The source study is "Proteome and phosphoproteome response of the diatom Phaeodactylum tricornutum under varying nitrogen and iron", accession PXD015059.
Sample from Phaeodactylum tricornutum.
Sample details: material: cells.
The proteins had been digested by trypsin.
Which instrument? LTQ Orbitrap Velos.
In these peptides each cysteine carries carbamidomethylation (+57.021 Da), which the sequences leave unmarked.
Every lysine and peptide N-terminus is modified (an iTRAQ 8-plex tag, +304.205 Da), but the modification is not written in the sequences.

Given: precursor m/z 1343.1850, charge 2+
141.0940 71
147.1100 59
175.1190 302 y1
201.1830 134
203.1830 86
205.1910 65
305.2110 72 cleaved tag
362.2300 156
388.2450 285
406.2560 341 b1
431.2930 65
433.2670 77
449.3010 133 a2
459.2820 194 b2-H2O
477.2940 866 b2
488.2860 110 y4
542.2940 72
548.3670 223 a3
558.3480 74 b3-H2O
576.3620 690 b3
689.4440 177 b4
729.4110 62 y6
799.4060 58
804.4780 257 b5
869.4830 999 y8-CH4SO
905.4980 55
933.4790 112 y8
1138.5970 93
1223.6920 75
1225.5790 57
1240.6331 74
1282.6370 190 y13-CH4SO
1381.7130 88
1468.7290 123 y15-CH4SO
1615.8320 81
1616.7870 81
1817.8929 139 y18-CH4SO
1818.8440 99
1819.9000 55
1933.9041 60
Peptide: TAVIDTTFSVGSGPDGM(ox)LQALER (90%)
Molecular formula: C108[13C]7H189N30[15N]O40S; Matched intensity: 72%; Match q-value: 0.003; Protein: glutamate synthase (ferredoxin) (GltX, B7GAZ5); Residues: 663-685; Species: Phaeodactylum tricornutum; Precursor neutral mass: 2684.355 Da; Residues whose order the peaks leave open: T6-D15, G16-M17, L18-Q19, A20-E22